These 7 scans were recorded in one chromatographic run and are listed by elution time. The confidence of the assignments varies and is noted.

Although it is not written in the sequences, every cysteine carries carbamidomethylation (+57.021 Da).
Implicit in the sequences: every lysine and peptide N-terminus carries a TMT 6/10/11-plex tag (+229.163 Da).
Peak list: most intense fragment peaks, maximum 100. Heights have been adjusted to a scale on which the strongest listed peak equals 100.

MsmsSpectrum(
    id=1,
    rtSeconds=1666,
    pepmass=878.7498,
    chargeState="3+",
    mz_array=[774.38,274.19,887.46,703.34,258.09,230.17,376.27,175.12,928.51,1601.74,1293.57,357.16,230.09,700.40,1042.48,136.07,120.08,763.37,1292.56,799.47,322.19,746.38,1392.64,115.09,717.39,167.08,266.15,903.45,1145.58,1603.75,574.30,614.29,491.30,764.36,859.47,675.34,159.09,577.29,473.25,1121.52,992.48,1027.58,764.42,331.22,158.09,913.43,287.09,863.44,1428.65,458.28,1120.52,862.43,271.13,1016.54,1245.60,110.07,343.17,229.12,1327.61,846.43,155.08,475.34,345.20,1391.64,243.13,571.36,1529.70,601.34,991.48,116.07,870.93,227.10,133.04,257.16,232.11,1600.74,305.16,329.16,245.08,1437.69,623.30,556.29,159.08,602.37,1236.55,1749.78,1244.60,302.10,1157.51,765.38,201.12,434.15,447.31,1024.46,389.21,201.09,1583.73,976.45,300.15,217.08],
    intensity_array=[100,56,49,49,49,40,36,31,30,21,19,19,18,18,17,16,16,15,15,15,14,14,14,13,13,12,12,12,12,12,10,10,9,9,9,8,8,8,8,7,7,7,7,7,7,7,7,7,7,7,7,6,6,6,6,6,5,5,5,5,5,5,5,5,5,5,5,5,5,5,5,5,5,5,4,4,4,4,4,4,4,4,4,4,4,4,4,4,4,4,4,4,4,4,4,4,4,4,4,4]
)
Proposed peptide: DQTEAIPCVVGDEEVWTSDVR
Assignment confidence: almost certain, 99%
Not ruled out: none
Theoretical neutral mass: 2633.2482 Da
Measured neutral mass: 2633.228 Da
Residues whose order the peaks leave open: P7-V9, G11-D12, T17-S18
Fragment matches:
133.04 imm C(cam)
158.09 y1-NH3
159.09 imm W
175.12 y1
230.17 tag ion
257.16 y2-NH3
274.19 y2
302.10 internal GDE
345.20 b1
357.16 internal PCV
389.21 y3
473.25 b2
556.29 b3-H2O
574.30 b3
577.29 y5
675.34 a4
703.34 b4
746.38 a5
763.37 y6
774.38 b5
859.47 a6
862.43 y7
887.46 b6
991.48 y8
1120.52 y9
1121.52 y9 13C
1292.56 y11
1293.57 y11 13C
1391.64 y12

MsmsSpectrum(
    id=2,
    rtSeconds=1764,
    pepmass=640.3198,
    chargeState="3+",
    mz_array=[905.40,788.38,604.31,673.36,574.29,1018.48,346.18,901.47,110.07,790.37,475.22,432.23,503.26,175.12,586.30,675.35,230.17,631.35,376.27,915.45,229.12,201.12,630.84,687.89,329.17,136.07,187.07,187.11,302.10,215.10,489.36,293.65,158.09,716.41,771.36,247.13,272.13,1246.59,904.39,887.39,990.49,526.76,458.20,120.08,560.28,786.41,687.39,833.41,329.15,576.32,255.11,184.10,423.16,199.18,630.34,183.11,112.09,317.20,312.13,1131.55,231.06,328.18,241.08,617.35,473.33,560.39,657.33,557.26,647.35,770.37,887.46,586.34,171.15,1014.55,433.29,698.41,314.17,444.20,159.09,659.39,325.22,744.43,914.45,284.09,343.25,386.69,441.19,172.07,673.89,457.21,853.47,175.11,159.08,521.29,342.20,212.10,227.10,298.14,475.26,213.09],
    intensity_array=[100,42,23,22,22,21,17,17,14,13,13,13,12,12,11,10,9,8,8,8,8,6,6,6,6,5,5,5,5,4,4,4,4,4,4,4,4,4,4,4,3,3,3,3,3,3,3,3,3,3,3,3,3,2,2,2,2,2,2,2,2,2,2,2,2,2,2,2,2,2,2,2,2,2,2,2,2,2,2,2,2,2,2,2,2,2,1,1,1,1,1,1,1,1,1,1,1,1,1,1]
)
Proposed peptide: SDATADDLIDVVEGNR
Assignment confidence: almost certain, 99%
Not ruled out: none
Theoretical neutral mass: 1917.9483 Da
Measured neutral mass: 1917.938 Da
Residues whose order the peaks leave open: G14-N15
Fragment matches:
112.09 imm R-NH3
158.09 y1-NH3
159.08 internal DA-CO
172.07 internal GN
175.12 y1
187.07 internal DA
187.11 internal DV-CO
201.12 internal DL-CO
215.10 internal DV
229.12 internal DL
230.17 tag ion
231.06 internal DD
272.13 y2-NH3
302.10 internal ADD
314.17 internal DVV
317.20 b1
328.18 internal IDV
329.15 y3-NH3
342.20 internal DLI
346.18 y3
432.23 b2
457.21 y4-H2O
458.20 y4-NH3
475.22 y4
475.26 a3
503.26 b3
557.26 y5-NH3
574.29 y5
576.32 a4
586.30 b4-H2O
604.31 b4
647.35 a5
657.33 b5-H2O
673.36 y6
675.35 b5
770.37 y7-H2O
771.36 y7-NH3
788.38 y7
790.37 b6
887.39 b7-H2O
901.47 y8
905.40 b7
990.49 a8
1014.55 y9
1018.48 b8
1246.59 b10

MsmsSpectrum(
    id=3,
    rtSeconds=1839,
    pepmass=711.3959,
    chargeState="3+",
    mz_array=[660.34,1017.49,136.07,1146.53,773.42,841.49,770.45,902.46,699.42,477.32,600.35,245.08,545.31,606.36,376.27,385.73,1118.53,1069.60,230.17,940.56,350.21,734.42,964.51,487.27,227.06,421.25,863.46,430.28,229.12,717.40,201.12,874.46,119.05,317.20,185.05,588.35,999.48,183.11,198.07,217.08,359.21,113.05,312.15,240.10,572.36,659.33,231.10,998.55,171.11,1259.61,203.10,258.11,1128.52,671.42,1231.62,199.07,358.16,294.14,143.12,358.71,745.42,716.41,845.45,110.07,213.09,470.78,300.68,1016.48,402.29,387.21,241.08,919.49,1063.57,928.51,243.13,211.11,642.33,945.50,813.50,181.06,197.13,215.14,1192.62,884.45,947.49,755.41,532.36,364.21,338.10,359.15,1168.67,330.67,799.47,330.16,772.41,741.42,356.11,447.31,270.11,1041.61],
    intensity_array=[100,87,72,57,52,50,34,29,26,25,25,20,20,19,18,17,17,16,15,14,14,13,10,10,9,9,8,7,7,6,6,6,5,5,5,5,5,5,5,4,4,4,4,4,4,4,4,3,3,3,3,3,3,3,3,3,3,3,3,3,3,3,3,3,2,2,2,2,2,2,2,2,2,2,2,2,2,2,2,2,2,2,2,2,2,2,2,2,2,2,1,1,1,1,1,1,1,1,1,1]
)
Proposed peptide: EQLVAAVEVTEQETK
Assignment confidence: about even, 50%
Not ruled out: EQIVAAVEVTEQETK, about even, 50%
The I/L forms fit the peaks equally well.
Measured neutral mass: 2131.166 Da
Fragment matches (top candidate):
230.17 tag ion
312.15 internal EVT-H2O
330.16 internal EVT
358.71 y4-H2O 2+
359.15 internal TEQ
359.21 b1
376.27 y1
477.32 y2
487.27 b2
572.36 a3
588.35 y3-H2O
600.35 b3
606.36 y3
671.42 a4
699.42 b4
716.41 y4-H2O
734.42 y4
770.45 b5
813.50 a6
841.49 b6
845.45 y5-H2O
863.46 y5
940.56 b7
947.49 y6-NH3
964.51 y6
1041.61 a8
1063.57 y7
1069.60 b8
1168.67 b9
1192.62 y8

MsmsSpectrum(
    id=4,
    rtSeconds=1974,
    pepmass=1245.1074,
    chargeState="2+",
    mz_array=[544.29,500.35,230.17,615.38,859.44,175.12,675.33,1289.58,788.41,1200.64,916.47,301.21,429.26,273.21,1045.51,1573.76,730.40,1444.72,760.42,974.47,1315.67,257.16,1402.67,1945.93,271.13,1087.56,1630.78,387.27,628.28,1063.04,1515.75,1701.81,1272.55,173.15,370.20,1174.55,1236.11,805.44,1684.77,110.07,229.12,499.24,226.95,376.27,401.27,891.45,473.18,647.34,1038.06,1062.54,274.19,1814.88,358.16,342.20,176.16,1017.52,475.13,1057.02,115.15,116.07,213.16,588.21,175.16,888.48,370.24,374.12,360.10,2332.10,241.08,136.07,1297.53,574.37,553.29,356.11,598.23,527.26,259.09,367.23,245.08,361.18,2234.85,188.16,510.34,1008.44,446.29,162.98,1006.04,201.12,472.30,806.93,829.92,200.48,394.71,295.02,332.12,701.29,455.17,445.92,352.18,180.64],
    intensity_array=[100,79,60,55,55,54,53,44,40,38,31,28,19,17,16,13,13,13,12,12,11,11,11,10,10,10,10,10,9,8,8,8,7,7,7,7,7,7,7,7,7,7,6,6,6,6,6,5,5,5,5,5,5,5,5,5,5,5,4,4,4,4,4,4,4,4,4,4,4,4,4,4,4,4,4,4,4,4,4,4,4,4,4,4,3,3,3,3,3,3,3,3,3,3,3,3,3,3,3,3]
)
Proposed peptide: AQDMLQEEDLIDEDDILVR
Assignment confidence: almost certain, 99%
Not ruled out: none
Theoretical neutral mass: 2488.2206 Da
Measured neutral mass: 2488.200 Da
Residues whose order the peaks leave open: none
Fragment matches:
175.12 y1
201.12 internal DL-CO
213.16 internal LV
229.12 internal DL
230.17 tag ion
241.08 internal EE-H2O
245.08 internal ED
257.16 y2-NH3
259.09 internal EE
273.21 a1
274.19 y2
301.21 b1
342.20 internal DLI
356.11 internal EED-H2O
358.16 internal EDL
360.10 internal DED
370.24 y3-NH3
374.12 internal EED
387.27 y3
401.27 a2
429.26 b2
473.18 internal IDED
475.13 internal DEDD
500.35 y4
527.26 b3-NH3
544.29 b3
615.38 y5
647.34 a4
675.33 b4
730.40 y6
760.42 a5
788.41 b5
859.44 y7
888.48 a6
916.47 b6
974.47 y8
1017.52 a7
1045.51 b7
1087.56 y9
1174.55 b8
1200.64 y10
1236.11 parent-H2O 2+
1272.55 b9-NH3
1289.58 b9
1315.67 y11
1402.67 b10
1444.72 y12
1515.75 b11
1573.76 y13
1630.78 b12
1684.77 y14-NH3
1701.81 y14
1814.88 y15
1945.93 y16

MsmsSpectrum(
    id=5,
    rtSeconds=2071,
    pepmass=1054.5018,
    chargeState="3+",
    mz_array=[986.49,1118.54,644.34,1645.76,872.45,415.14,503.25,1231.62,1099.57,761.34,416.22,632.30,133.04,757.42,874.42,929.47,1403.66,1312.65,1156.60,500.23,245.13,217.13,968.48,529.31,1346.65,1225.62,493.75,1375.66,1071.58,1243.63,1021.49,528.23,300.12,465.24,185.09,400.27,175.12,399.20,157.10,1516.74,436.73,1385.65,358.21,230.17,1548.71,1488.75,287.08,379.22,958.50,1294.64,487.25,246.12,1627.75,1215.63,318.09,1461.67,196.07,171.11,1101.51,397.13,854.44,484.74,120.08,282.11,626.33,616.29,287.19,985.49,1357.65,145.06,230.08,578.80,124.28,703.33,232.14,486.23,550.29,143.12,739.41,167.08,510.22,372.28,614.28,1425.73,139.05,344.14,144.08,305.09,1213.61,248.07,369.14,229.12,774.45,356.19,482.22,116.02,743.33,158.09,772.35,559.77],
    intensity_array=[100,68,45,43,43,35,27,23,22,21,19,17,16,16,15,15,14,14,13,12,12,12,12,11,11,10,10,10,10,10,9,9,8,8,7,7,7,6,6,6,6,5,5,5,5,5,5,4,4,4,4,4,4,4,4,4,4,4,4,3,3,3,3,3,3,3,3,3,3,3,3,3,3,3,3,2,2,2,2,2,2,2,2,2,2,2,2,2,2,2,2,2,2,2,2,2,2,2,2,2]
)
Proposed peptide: GLEDLDGGLGSCIPSDDLPFLEESPSGR
Assignment confidence: almost certain, 99%
Not ruled out: none
Theoretical neutral mass: 3160.5073 Da
Measured neutral mass: 3160.484 Da
Residues whose order the peaks leave open: P25-S26
Fragment matches:
120.08 imm F
133.04 imm C(cam)
143.12 internal GL-CO
145.06 internal GS
157.10 internal PS-CO
158.09 y1-NH3
167.08 internal PS-H2O
171.11 internal GL
175.12 y1
185.09 internal PS
217.13 internal PF-CO
229.12 internal DL
230.08 internal DGG
230.17 tag ion
232.14 y2
245.13 internal PF
248.07 internal SC
282.11 internal PSD-H2O
287.08 internal GSC-H2O
287.19 b1
300.12 internal PSD
305.09 internal GSC
318.09 internal SDD
344.14 internal DLD
358.21 internal LPF
372.28 a2
399.20 y4-NH3
400.27 b2
415.14 internal PSDD
416.22 y4
486.23 y5-NH3
487.25 internal PFLE
503.25 y5
528.23 internal PSDDL
529.31 b3
559.77 y10 2+
614.28 y6-H2O
616.29 internal PFLEE
626.33 b4-H2O
632.30 y6
644.34 b4
703.33 internal PFLEES
739.41 b5-H2O
743.33 y7-H2O
757.42 b5
761.34 y7
854.44 b6-H2O
872.45 b6
874.42 y8
929.47 b7
958.50 a8
968.48 b8-H2O
986.49 b8
1021.49 y9
1071.58 a9
1099.57 b9
1101.51 y10-NH3
1118.54 y10
1156.60 b10
1213.61 y11-H2O
1215.63 a11
1225.62 b11-H2O
1231.62 y11
1243.63 b11
1346.65 y12
1375.66 a12
1385.65 b12-H2O
1403.66 b12
1461.67 y13
1488.75 a13
1516.74 b13
1548.71 y14
1627.75 y15-H2O
1645.76 y15

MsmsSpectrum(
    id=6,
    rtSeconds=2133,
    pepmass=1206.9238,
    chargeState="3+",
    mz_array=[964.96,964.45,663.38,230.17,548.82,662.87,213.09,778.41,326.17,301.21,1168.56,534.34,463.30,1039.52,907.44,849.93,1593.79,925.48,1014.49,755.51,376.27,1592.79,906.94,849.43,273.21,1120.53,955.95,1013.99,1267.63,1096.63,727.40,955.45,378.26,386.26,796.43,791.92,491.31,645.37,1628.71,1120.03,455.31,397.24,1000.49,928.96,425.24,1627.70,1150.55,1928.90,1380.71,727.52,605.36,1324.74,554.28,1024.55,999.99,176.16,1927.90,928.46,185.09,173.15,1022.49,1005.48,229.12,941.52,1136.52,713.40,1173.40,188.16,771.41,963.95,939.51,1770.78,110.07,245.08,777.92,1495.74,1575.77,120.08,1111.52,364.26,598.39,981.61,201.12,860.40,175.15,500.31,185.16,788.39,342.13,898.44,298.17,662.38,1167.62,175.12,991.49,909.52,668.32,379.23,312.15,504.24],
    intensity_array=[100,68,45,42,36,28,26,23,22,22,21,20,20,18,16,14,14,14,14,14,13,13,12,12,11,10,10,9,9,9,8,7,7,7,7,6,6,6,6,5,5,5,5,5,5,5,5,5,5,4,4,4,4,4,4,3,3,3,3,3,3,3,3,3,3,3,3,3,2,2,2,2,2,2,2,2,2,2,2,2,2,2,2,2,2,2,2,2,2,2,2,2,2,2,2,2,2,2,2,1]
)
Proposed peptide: APKPEDIDEEDDDVPDLVENFDEASK
Assignment confidence: almost certain, 99%
Not ruled out: none
Theoretical neutral mass: 3617.7717 Da
Measured neutral mass: 3617.750 Da
Residues whose order the peaks leave open: P2-K3, P4-E5
Fragment matches:
120.08 imm F
185.09 internal PD-CO
201.12 internal DI-CO
213.09 internal PD
229.12 internal DI
230.17 tag ion
245.08 internal ED
273.21 a1
301.21 b1
312.15 internal DVP
326.17 internal PDL
342.13 internal PED
376.27 y1
378.26 b3 2+
425.24 internal VPDL
455.31 internal PK
463.30 y2
491.31 b5 2+
534.34 y3
548.82 b6 2+
554.28 internal PDLVE
605.36 b7 2+
645.37 y4-H2O
662.87 b8 2+
663.38 y4
668.32 internal PDLVEN
727.40 b9 2+
727.52 a3
755.51 b3
778.41 y5
791.92 b10 2+
796.43 internal PKPED
849.43 b11 2+
849.93 b11 2+ 13C
906.94 b12 2+
907.44 b12 2+ 13C
909.52 internal PKPEDI
925.48 y6
955.45 b13-H2O 2+
955.95 b13-NH3 2+
964.45 b13 2+
964.96 b13 2+ 13C
981.61 b5
1005.48 b14-NH3 2+
1013.99 b14 2+
1014.49 b14 2+ 13C
1022.49 y7-NH3
1039.52 y7
1096.63 b6
1111.52 b16-NH3 2+
1120.03 b16 2+
1120.53 b16 2+ 13C
1150.55 y8-H2O
1168.56 y8
1267.63 y9
1324.74 b8
1380.71 y10
1495.74 y11
1575.77 y12-NH3
1592.79 y12
1593.79 y12 13C
1927.90 b13
1928.90 b13 13C

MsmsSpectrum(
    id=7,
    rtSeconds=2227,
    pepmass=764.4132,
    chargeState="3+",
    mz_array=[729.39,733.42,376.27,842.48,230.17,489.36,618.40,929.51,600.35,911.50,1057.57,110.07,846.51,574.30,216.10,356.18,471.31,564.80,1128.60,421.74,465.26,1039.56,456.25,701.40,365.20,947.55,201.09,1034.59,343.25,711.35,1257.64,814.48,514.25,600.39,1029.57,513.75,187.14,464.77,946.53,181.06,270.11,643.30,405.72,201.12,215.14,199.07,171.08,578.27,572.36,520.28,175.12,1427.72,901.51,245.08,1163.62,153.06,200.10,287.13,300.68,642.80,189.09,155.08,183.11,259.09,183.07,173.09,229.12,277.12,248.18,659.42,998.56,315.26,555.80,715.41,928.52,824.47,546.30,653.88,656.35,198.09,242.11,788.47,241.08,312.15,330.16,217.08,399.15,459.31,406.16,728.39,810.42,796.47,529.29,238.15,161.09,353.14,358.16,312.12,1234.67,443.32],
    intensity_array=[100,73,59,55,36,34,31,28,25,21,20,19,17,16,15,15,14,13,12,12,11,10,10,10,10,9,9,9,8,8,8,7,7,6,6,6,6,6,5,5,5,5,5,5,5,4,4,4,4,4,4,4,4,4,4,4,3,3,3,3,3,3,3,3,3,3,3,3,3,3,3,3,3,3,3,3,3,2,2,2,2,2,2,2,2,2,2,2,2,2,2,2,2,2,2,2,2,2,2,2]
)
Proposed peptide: LQEELSQAESTIDELK
Assignment confidence: almost certain, 99%
Not ruled out: none
Theoretical neutral mass: 2290.2310 Da
Measured neutral mass: 2290.218 Da
Residues whose order the peaks leave open: none
Fragment matches:
161.09 internal ST-CO
171.08 internal ST-H2O
173.09 internal AE-CO
183.07 internal AE-H2O
183.11 internal LS-H2O
187.14 internal TI-CO
189.09 internal ST
198.09 internal SQ-H2O
199.07 internal ES-H2O
200.10 internal QA
201.09 internal AE
201.12 internal LS
215.14 internal TI
216.10 internal SQ
217.08 internal ES
229.12 internal ID
230.17 tag ion
241.08 internal EE-H2O
245.08 internal DE
259.09 internal EE
287.13 internal SQA
312.15 internal ELS-H2O
315.26 a1
330.16 internal ELS
343.25 b1
358.16 internal IDE
376.27 y1
443.32 a2
471.31 b2
489.36 y2
572.36 a3
600.35 b3
600.39 y3-H2O
618.40 y3
701.40 a4
715.41 y4-H2O
729.39 b4
733.42 y4
814.48 a5
824.47 b5-H2O
842.48 b5
846.51 y5
911.50 b6-H2O
929.51 b6
947.55 y6
1029.57 a7
1034.59 y7
1039.56 b7-H2O
1057.57 b7
1128.60 b8
1163.62 y8
1234.67 y9
1257.64 b9
1427.72 b11-H2O

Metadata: The protein sample was treated with trypsin for digestion. The fragments were produced by HCD.